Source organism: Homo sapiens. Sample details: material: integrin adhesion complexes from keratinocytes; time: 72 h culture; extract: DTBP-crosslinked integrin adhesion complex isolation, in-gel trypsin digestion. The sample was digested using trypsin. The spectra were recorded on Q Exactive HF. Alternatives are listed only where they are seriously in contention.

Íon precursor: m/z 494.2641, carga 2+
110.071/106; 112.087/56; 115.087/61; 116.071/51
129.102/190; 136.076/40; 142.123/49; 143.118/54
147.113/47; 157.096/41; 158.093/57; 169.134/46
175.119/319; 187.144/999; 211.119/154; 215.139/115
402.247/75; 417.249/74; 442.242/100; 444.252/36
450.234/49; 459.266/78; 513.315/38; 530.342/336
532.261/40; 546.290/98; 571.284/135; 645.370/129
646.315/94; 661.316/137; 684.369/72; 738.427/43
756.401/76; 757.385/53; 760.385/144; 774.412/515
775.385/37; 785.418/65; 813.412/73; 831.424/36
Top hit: ARVDELER, confident, 99%
PTMs: none; Elemental formula: C40H70N14O15; Monoisotopic mass: 986.5145 Da; Explained intensity: 31%; Cleavages seen: 6 of 7; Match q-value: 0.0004; Observed mass: 986.514 Da
Ion assignments: 112.09 [immonium R-NH3] | 158.09 [y1-NH3] | 175.12 [y1] | 211.12 [b2-NH3] | 417.25 [y3] | 442.24 [b4] | 450.23 [y7-NH3 2+] | 546.29 [y4] | 571.28 [b5] | 661.32 [y5] | 684.37 [b6] | 760.39 [y6] | 785.42 [a7] | 813.41 [b7]